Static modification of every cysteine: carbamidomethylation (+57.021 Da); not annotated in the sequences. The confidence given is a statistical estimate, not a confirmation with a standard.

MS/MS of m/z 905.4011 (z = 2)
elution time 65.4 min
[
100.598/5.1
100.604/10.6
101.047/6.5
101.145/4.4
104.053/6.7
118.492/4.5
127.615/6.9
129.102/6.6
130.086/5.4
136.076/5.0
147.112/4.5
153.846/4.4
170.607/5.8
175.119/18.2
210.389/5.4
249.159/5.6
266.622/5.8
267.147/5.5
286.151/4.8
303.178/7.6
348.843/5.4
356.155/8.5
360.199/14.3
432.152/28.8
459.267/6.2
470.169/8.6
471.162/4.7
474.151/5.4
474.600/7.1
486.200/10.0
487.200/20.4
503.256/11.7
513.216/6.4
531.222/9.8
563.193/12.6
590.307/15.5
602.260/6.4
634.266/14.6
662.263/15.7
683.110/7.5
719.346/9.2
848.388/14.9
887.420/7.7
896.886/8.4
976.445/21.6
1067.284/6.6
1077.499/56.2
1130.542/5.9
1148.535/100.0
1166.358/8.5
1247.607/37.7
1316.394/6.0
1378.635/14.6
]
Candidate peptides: {"MGGGEMVATQEEMVNAR": "99%"}
PTMs: none; Precursor error: +1.2 ppm; Explained intensity: 61%; Bond coverage: 11 of 16; Order not shown by the fragments: M1-E5, N15-A16
Assignments: 175.12 -> y1 | 360.20 -> y3 | 459.27 -> y4 | 590.31 -> y5 | 719.35 -> y6 | 848.39 -> y7 | 976.45 -> y8 | 1077.50 -> y9 | 1148.54 -> y10 | 1247.61 -> y11 | 1378.64 -> y12 | 432.15 -> b5 | 563.19 -> b6 | 662.26 -> b7 | 634.27 -> a7 | 896.89 -> p-NH3++ | 104.05 -> M immonium

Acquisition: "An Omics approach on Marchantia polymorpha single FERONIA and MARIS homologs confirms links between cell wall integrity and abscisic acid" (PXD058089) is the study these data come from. Biological source: Marchantia polymorpha. Sample details: run type: fraction series; material: thallus with rhizoids; pooled conditions: Tak-1, Tak-2, Mpfer-1, Mpmri-1; extract: strong cation exchange fractionation; fraction: SCX fraction 6. The digesting enzyme was trypsin. Acquisition details: instrument Q Exactive Plus, fragmentation HCD.